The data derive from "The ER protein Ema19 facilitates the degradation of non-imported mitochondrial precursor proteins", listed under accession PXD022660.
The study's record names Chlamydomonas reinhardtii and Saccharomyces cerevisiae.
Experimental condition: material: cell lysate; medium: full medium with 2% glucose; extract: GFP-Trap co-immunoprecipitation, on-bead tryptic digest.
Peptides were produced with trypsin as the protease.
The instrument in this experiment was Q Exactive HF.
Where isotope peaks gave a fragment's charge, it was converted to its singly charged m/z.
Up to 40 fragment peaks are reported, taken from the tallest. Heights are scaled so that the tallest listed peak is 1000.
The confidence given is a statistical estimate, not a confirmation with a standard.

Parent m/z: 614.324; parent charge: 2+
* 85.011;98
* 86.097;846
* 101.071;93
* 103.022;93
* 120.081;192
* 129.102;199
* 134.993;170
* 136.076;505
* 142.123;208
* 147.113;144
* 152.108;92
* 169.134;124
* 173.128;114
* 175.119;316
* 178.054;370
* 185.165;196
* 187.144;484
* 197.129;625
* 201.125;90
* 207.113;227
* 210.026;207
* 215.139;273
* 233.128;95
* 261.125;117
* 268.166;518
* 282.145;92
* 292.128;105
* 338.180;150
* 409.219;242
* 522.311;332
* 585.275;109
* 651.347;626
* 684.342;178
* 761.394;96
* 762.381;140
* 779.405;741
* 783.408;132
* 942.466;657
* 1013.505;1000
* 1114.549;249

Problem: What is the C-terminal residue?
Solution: R (arginine).

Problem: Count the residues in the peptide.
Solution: 10 residues in total.

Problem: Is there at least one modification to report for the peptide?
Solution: No, nothing to report.

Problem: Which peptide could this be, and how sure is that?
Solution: LTAYQELAYR
Conf.: 99%
Close rivals: -

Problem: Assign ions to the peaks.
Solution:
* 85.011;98 ?
* 86.097;846 immonium L/I
* 101.071;93 immonium Q
* 103.022;93 ?
* 120.081;192 ?
* 129.102;199 ?
* 134.993;170 ?
* 136.076;505 immonium Y
* 142.123;208 ?
* 147.113;144 ?
* 152.108;92 ?
* 169.134;124 ?
* 173.128;114 ?
* 175.119;316 y1
* 178.054;370 ?
* 185.165;196 ?
* 187.144;484 a2
* 197.129;625 b2-H2O
* 201.125;90 ?
* 207.113;227 ?
* 210.026;207 ?
* 215.139;273 b2
* 233.128;95 ?
* 261.125;117 ?
* 268.166;518 b3-H2O
* 282.145;92 ?
* 292.128;105 int(YQ)
* 338.180;150 y2
* 409.219;242 y3
* 522.311;332 y4
* 585.275;109 ?
* 651.347;626 y5
* 684.342;178 ?
* 761.394;96 y6-H2O
* 762.381;140 y6-NH3
* 779.405;741 y6
* 783.408;132 ?
* 942.466;657 y7
* 1013.505;1000 y8
* 1114.549;249 y9

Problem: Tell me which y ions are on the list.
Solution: y1, y2, y3, y4, y5, y6, y7, y8 and y9.

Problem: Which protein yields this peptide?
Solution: Nucleoporin NDC1 (NDC1, P32500, Saccharomyces cerevisiae), residues 288 to 297.